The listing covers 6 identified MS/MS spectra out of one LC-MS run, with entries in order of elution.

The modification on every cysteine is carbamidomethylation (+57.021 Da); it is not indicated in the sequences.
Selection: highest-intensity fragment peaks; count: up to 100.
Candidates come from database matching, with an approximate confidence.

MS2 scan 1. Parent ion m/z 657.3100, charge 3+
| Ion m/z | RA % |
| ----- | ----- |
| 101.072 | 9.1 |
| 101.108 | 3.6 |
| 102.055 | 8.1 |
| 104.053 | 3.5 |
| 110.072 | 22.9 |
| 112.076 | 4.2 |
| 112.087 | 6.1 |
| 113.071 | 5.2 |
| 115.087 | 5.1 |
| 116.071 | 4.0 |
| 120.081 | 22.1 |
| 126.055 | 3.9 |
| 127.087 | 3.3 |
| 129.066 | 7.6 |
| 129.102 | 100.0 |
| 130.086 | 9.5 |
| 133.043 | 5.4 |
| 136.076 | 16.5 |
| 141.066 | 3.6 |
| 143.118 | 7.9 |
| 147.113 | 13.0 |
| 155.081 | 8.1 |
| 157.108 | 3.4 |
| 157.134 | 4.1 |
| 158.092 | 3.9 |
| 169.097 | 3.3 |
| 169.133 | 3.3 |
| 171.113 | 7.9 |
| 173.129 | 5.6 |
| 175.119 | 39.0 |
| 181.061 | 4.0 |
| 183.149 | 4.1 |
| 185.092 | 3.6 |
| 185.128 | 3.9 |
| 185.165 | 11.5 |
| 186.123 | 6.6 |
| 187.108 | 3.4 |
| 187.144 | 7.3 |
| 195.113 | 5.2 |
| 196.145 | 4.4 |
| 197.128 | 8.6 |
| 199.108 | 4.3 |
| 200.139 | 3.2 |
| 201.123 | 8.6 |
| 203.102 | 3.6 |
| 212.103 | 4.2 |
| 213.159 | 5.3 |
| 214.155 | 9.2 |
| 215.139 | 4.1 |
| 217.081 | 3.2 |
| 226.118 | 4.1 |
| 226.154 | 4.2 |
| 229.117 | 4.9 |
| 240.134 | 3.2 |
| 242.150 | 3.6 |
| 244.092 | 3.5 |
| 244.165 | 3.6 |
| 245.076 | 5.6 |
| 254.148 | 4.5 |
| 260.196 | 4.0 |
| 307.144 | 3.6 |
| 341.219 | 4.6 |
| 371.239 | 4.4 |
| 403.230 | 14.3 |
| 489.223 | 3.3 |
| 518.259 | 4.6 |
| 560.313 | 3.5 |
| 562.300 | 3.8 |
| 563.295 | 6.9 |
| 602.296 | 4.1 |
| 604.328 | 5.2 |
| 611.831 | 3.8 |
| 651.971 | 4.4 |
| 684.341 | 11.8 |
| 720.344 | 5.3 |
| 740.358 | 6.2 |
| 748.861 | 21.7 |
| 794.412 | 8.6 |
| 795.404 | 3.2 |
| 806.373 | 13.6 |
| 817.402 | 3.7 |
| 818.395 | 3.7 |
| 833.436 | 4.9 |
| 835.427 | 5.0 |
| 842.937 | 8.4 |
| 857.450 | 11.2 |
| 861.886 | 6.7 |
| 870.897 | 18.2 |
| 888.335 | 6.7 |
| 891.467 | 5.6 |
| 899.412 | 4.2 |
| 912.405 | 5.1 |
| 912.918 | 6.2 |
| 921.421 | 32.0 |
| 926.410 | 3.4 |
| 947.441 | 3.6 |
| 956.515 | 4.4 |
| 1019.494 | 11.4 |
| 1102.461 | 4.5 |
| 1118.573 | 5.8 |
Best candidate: KTEDECSFVSLRDVER
Assignment confidence: high, 90%
Molecular formula: C81H132N24O31S | Precursor error: -6.6 ppm | From protein: E3 ubiquitin-protein ligase RNF213 (RNF213, Q63HN8) | Taxon: Homo sapiens | Neutral mass: 1968.908 Da | Order taken from the database: S7-R12, V14-E15
What each peak is: 101.108 a1, 102.055 imm(E), 112.087 imm(R-NH3), 120.081 imm(F), 133.043 imm(C(cam)), 157.108 y1-H2O, 158.092 y1-NH3, 175.119 y1, 403.230 y3, 518.259 y4, 604.328 y10²⁺, 684.341 y11²⁺, 748.861 y12²⁺, 806.373 y13²⁺, 857.450 y7-NH3, 861.886 y14-H2O²⁺, 870.897 y14²⁺, 921.421 y15²⁺, 956.515 y8-NH3

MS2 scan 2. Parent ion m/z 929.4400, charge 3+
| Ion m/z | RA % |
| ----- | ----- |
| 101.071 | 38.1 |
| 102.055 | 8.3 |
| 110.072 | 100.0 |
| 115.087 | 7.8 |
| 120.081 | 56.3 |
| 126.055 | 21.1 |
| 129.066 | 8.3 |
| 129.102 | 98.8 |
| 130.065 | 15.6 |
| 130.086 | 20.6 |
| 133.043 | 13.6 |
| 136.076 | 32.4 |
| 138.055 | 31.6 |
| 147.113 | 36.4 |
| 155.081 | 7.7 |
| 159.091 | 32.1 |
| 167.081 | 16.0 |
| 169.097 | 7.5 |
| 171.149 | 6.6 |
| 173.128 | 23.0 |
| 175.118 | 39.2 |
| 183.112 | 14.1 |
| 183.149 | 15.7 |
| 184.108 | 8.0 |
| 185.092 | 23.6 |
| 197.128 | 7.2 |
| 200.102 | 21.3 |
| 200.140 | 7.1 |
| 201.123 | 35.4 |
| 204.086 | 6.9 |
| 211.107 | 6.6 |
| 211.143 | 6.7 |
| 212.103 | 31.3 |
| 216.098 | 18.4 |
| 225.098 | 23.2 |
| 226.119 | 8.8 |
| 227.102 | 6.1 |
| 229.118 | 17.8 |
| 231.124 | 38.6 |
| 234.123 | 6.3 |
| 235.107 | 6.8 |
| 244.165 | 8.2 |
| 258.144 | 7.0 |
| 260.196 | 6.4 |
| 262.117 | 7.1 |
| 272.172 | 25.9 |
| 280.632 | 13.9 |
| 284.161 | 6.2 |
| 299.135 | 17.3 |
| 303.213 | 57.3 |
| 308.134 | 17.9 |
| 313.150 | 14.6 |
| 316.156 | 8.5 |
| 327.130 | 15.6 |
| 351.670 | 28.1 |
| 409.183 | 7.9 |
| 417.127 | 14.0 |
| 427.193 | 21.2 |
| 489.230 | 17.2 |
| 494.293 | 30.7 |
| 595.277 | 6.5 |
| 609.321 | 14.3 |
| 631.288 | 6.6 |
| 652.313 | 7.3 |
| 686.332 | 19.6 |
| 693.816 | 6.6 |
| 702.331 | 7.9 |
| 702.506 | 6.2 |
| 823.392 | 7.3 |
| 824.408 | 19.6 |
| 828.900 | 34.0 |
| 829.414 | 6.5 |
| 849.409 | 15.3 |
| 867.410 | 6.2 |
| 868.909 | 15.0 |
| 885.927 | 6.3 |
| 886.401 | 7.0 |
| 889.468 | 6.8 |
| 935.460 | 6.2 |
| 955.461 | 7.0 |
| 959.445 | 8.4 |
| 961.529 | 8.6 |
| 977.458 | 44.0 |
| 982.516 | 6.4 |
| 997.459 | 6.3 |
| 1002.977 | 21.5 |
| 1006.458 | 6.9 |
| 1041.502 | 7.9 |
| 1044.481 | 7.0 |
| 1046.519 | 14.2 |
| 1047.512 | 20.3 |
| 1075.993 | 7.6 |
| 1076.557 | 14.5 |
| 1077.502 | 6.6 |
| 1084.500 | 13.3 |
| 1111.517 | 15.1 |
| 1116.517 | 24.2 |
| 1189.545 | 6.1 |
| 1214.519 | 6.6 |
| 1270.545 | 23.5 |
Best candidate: HSTPHAAFQPNSQIGEEMSQN[+0.9840]SFIK
Assignment confidence: high, 90%
Molecular formula: C120H180N34O41S | Precursor error: +7.7 ppm | From protein: Apoptotic chromatin condensation inducer in the nucleus (ACIN1, Q9UKV3) | Taxon: Homo sapiens | Neutral mass: 2785.298 Da | Order taken from the database: H1-S2, T3-P4, P10-I14, G15-E16, S19-Q20, S22-F23
What each peak is: 101.071 imm(Q), 102.055 imm(E), 110.072 imm(H), 120.081 imm(F), 129.102 y1-H2O, 130.086 y1-NH3, 147.113 y1, 212.103 b4²⁺, 225.098 b2, 260.196 y2, 280.632 b5²⁺, 299.135 int(PNS), 308.134 b3-H2O, 316.156 b6²⁺, 351.670 b7²⁺, 427.193 int(QPNS), 489.230 b9²⁺, 494.293 y4, 609.321 y5, 631.288 b6, 693.816 b13-NH3²⁺, 702.331 b7, 824.408 y7, 849.409 b8, 955.461 y8, 959.445 b9-H2O, 977.458 b9, 1084.500 y9, 1270.545 y11

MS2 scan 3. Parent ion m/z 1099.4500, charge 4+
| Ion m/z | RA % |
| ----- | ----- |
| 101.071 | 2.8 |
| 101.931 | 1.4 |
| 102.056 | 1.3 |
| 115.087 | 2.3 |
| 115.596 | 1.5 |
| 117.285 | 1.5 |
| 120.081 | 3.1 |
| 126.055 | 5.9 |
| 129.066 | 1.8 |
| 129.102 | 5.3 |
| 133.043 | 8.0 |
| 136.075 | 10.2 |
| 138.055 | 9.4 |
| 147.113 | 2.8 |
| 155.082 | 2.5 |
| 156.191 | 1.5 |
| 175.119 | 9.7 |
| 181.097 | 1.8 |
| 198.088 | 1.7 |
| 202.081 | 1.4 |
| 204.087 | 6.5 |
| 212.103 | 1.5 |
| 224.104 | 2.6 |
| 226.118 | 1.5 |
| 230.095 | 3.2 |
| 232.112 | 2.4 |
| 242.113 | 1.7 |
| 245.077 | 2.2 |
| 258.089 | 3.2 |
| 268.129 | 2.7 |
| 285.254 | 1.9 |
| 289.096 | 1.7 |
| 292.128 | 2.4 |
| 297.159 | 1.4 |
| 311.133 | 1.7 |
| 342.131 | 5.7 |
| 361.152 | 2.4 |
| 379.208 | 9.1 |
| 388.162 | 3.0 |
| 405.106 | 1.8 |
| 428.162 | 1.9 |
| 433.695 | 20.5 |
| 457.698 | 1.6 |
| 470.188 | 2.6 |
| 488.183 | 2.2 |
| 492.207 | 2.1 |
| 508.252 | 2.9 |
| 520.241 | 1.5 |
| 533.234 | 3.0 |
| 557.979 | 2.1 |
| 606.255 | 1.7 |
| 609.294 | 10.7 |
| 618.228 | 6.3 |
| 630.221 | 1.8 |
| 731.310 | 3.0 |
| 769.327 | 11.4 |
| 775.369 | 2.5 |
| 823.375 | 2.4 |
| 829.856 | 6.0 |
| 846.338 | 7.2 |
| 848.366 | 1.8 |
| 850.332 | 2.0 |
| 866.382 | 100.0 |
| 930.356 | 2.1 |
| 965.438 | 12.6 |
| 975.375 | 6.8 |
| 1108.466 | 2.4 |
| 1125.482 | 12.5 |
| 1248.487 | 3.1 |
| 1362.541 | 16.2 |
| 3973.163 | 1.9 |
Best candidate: GRCEDIDECLNPSTCPDEQCVNSPGSYQCVPCTEGFR isolated at M+1
Assignment confidence: high, 85%
Competing matches: anything else, very low, 15%
Molecular formula: C175H269N53O68S6 | From protein: Latent-transforming growth factor beta-binding protein 1 (LTBP1, Q14766) | Taxon: Homo sapiens | Neutral mass: 4393.771 Da (M+1 peak) | Order taken from the database: G1-D5, C9-L10, P12-Q28, G35-F36
What each peak is: 101.071 imm(Q), 102.056 imm(E), 120.081 imm(F), 133.043 imm(C(cam)), 136.075 imm(Y), 155.082 int(PG), 175.119 y1, 202.081 int(NS), 212.103 int(NP), 224.104 int(SPG-H2O), 230.095 int(CP-CO), 242.113 int(SPG), 245.077 int(ED), 258.089 int(CP), 289.096 int(QC), 292.128 int(YQ), 342.131 int(PDE), 379.208 y3, 388.162 int(CLN), 405.106 int(CED), 433.695 y7²⁺, 470.188 int(PDEQ), 488.183 int(PCTE), 508.252 y4, 533.234 int(PGSYQ), 609.294 y5, 618.228 b5, 630.221 int(PDEQC), 731.310 b6, 769.327 y6, 846.338 b7, 848.366 y7-H2O, 866.382 y7, 965.438 y8, 975.375 b8, 1108.466 y9-NH3, 1125.482 y9, 1248.487 b10, 1362.541 b11

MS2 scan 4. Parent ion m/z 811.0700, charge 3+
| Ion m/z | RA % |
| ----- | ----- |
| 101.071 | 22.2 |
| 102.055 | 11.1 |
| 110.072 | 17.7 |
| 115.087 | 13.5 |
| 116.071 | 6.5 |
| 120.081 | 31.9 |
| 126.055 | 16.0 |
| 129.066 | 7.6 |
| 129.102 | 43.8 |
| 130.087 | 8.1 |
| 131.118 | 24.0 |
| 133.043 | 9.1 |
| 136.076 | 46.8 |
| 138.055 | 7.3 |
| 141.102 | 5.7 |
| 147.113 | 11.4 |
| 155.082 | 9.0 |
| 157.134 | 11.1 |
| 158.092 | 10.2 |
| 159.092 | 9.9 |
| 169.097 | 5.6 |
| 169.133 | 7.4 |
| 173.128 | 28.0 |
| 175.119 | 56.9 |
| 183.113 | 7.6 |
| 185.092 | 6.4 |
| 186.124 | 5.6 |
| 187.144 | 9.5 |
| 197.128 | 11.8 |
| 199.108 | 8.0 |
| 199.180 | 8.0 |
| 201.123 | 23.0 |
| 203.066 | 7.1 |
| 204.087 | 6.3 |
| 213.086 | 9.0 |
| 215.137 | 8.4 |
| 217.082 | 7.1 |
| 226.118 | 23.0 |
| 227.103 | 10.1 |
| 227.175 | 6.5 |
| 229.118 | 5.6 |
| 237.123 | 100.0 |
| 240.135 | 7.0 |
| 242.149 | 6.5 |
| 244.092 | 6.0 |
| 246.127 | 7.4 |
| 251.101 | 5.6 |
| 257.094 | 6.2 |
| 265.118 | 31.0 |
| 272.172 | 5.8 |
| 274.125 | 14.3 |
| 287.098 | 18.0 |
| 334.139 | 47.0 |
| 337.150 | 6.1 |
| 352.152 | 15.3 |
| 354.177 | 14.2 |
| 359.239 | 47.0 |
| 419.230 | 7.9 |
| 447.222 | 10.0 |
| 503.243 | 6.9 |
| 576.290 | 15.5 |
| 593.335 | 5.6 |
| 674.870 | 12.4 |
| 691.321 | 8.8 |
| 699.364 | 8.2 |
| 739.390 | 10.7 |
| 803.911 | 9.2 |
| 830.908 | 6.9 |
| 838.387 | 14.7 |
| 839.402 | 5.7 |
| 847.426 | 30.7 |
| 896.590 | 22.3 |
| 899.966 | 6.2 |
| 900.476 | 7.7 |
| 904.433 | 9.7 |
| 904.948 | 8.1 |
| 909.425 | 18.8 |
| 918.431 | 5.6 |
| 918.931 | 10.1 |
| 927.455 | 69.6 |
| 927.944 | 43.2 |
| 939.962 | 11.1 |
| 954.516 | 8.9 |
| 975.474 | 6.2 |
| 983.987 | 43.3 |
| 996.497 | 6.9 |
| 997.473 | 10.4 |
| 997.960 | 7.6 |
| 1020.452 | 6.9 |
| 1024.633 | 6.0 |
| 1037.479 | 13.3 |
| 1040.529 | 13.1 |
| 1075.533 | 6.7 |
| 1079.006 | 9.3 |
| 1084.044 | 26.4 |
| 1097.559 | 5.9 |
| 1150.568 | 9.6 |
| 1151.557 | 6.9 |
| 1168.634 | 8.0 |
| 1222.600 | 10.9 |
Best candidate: TYSILCSEEYTIQNRVDIAR
Assignment confidence: very high, 99%
Molecular formula: C104H167N29O36S | Precursor error: +1.3 ppm | From protein: Cohesin subunit SA-1 (STAG1, Q8WVM7) | Taxon: Homo sapiens | Neutral mass: 2430.188 Da | Order taken from the database: T1-Y2, L5-C6, T11-D17, I18-A19
What each peak is: 101.071 imm(Q), 102.055 imm(E), 133.043 imm(C(cam)), 136.076 imm(Y), 158.092 y1-NH3, 173.128 int(SI-CO), 175.119 y1, 183.113 int(SI-H2O), 187.144 int(TI-CO), 197.128 int(TI-H2O), 199.180 int(IL-CO), 201.123 int(SI), 215.137 int(TI), 217.082 int(SE), 227.175 int(IL), 229.118 int(DI), 237.123 a2, 242.149 int(IQ), 251.101 int(YS), 265.118 b2, 334.139 b3-H2O, 352.152 b3, 359.239 y3, 447.222 b4-H2O, 593.335 y10²⁺, 674.870 y11²⁺, 739.390 y12²⁺, 803.911 y13²⁺, 847.426 y14²⁺, 918.431 y15-H2O²⁺, 918.931 y15-NH3²⁺, 954.516 y8-NH3, 975.474 y16-NH3²⁺, 983.987 y16²⁺, 1040.529 y17²⁺, 1075.533 y18-NH3²⁺, 1084.044 y18²⁺, 1168.634 y10-NH3

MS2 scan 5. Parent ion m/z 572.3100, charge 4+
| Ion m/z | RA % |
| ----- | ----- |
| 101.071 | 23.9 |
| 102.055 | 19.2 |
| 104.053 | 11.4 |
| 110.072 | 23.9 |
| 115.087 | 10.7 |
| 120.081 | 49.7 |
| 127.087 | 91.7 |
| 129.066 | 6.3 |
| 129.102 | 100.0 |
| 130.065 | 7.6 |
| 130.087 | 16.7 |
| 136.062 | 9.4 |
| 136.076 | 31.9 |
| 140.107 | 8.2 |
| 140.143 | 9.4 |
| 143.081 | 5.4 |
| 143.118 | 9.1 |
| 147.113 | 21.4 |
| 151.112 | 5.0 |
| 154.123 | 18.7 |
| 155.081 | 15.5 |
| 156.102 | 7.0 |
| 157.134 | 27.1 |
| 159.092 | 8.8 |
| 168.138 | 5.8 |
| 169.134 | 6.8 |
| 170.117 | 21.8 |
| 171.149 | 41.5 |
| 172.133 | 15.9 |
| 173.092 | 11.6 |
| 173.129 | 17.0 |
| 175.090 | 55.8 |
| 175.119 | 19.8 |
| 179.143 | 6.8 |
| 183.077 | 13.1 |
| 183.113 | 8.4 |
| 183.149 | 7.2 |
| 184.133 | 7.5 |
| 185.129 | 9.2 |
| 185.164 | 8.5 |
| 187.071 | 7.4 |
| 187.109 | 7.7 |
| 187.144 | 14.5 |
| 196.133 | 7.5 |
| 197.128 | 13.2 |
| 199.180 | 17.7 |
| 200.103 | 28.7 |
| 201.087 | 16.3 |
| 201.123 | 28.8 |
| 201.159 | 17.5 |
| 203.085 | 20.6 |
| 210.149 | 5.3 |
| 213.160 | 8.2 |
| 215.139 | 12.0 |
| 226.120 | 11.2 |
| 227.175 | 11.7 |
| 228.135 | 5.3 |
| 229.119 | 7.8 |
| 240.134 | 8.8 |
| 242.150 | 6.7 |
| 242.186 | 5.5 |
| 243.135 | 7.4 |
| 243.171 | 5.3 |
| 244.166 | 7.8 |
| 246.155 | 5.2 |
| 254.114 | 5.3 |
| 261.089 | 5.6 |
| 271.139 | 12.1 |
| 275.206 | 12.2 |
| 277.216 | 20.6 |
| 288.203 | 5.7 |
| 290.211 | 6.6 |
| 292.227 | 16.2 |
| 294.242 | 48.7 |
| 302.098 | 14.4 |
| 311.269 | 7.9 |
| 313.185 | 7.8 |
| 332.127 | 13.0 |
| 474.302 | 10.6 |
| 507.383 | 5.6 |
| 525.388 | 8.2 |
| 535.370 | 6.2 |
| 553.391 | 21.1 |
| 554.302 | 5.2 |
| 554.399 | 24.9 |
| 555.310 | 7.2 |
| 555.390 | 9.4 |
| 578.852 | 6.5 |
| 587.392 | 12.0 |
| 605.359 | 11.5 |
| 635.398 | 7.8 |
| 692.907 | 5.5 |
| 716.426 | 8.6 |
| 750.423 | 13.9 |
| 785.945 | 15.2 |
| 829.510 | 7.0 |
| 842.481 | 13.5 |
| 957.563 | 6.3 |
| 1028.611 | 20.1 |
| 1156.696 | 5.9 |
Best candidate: AMEAAQLADDLKAQLELAQKK isolated at M+1
Assignment confidence: high, 90%
Molecular formula: C98H169N27O33S | From protein: E3 ubiquitin-protein ligase BRE1A (RNF20, Q5VTR2) | Taxon: Homo sapiens | Neutral mass: 2285.211 Da (M+1 peak) | Order taken from the database: A4-Q6, A18-Q19
What each peak is: 101.071 imm(Q), 102.055 imm(E), 104.053 imm(M), 129.102 y1-H2O, 130.087 y1-NH3, 147.113 y1, 175.090 a2, 203.085 b2, 275.206 y2, 332.127 b3, 474.302 y4, 554.302 y20⁴⁺, 578.852 y10²⁺, 587.392 y5, 635.398 y11²⁺, 692.907 y12²⁺, 716.426 y6, 750.423 y13²⁺, 785.945 y14²⁺, 829.510 y7, 842.481 y15²⁺, 957.563 y8, 1028.611 y9, 1156.696 y10

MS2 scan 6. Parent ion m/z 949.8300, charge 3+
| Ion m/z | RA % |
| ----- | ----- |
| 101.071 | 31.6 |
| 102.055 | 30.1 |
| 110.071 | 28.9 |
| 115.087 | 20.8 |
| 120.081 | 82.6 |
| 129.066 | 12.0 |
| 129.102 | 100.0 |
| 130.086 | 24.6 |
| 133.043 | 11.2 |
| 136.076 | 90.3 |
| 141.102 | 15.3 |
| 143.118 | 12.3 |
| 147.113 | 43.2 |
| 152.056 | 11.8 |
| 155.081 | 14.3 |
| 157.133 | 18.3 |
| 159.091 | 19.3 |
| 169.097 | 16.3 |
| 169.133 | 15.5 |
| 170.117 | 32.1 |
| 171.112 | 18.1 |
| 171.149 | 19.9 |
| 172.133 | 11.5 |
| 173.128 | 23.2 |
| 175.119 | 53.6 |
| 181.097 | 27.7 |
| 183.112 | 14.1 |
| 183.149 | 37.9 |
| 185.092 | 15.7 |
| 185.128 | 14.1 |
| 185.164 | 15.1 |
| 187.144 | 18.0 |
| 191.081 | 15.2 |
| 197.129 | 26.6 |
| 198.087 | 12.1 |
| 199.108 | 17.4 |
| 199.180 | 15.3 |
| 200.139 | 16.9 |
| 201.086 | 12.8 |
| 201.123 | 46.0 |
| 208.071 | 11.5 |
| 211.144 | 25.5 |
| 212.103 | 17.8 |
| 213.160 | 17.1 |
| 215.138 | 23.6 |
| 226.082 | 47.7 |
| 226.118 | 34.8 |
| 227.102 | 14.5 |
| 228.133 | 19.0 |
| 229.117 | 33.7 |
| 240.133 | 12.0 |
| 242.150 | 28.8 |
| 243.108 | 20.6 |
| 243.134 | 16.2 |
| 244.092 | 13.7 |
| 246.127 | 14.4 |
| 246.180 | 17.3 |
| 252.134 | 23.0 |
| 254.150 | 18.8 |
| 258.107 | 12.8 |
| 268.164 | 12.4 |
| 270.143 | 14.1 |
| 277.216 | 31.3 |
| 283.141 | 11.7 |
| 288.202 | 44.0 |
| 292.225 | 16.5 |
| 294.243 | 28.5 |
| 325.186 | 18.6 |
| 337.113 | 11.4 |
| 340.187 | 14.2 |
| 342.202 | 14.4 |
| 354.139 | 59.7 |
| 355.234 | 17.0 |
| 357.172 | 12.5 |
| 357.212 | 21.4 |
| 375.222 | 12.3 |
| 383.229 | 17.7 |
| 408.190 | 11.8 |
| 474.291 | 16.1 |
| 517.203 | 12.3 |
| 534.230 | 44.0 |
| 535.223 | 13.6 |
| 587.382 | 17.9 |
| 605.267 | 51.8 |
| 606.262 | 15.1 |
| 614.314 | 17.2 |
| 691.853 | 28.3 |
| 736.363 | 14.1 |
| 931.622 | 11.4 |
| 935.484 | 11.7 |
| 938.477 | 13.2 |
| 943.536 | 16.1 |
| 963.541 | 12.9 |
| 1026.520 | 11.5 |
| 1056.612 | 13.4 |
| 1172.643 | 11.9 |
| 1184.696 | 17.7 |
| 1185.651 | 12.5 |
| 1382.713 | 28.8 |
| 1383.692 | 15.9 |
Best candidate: [-17.0265]-QNQPTAIIQVEDQNTGAIENIIVEVK
Assignment confidence: high, 90%
Molecular formula: C123H203N33O44 | Precursor error: +0.7 ppm | From protein: Transcriptional repressor CTCF (CTCF, P49711) | Taxon: Homo sapiens | Neutral mass: 2846.468 Da | Order taken from the database: Q1-N2, P4-I7, I8-T15, G16-I18, E19-I21
What each peak is: 101.071 imm(Q), 102.055 imm(E), 129.102 y1-H2O, 130.086 y1-NH3, 147.113 y1, 198.087 a2, 208.071 b2-H2O, 226.082 b2, 242.150 int(GAI), 246.180 y2, 252.134 int(PTA-H2O), 270.143 int(PTA), 337.113 b3-NH3, 342.202 int(IVE), 354.139 b3, 355.234 int(IIQ), 357.212 y3-H2O, 375.222 y3, 383.229 int(PTAI), 474.291 y4, 534.230 b5-H2O, 587.382 y5, 605.267 b6-H2O, 736.363 b7, 943.536 y8, 1184.696 y11

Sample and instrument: organism=Homo sapiens. Proteins were subjected to digestion with trypsin. The peptide ions were fragmented by HCD.